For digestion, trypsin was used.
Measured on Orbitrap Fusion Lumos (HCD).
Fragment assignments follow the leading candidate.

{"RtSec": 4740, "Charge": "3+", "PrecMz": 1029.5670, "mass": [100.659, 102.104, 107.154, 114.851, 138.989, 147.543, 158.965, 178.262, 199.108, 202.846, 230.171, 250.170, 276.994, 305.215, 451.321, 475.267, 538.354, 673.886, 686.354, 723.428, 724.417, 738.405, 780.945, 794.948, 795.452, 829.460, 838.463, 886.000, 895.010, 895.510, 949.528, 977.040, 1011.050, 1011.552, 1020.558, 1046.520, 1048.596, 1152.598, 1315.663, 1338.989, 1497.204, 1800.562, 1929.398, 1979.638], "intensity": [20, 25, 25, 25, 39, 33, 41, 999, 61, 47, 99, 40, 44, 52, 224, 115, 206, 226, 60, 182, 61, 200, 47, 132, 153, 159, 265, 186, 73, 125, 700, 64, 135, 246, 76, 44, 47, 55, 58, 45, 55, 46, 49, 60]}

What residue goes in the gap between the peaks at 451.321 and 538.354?
The gap equals 87.033 and corresponds to serine (S), which has a residue mass of 87.032.

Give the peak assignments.
mz,ion
451.321,y1
538.354,y2
723.428,y4
949.528,y6
475.267,y6++
1048.596,y7
686.354,b3
673.886,b6++
738.405,b7++
794.948,b8++
838.463,b9++
895.010,b10++
829.460,b9-H2O++
886.000,b10-H2O++
1011.050,b12-H2O++
1011.552,b12-NH3++
305.215,whole tag
795.452,b8++ 13C
895.510,b10++ 13C

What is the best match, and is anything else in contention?
(+304.21)-SYMK(+304.21)IDELSLYSVPEGQSK(+304.21), 0.99